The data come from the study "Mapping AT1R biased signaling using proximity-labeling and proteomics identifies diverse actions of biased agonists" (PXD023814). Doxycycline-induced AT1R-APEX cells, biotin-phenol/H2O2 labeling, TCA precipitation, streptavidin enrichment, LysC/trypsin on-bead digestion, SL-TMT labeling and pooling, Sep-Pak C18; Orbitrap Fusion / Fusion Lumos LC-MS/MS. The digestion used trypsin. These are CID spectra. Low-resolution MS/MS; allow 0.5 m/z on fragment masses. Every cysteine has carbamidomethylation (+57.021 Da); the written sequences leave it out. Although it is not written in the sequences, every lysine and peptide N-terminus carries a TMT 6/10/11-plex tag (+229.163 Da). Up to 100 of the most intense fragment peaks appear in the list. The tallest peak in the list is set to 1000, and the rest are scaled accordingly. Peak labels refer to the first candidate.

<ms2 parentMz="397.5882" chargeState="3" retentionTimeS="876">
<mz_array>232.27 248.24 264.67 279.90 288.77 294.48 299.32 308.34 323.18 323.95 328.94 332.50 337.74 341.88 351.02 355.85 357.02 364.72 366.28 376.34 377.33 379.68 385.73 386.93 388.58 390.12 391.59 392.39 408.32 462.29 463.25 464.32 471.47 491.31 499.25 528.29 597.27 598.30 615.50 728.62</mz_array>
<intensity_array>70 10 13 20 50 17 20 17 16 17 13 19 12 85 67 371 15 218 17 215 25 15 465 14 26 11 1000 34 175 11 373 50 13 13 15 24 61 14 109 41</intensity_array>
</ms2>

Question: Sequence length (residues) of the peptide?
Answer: Residue count: 7.

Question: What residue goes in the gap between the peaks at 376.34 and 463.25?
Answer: The gap is 86.91, which matches serine (S), residue mass 87.03.

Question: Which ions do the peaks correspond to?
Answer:
376.34	y1
463.25	y2
232.27	y2²⁺
288.77	y3²⁺
528.29	b3
615.50	b4
728.62	b5
364.72	b5²⁺
355.85	b5-H2O²⁺
408.32	b6²⁺ or y6-H2O²⁺
391.59	parent-H2O³⁺
377.33	y1 isotope
464.32	y2 isotope

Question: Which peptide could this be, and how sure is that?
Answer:
  QLGSLSK 0.95

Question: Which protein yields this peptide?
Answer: Actin-binding protein WASF2 (WASF2, Q9Y6W5), residues 39 to 45.

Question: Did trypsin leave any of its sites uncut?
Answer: No missed sites.

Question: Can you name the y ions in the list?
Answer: y1, y2 and y3.

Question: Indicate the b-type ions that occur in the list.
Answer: b3, b4 and b5.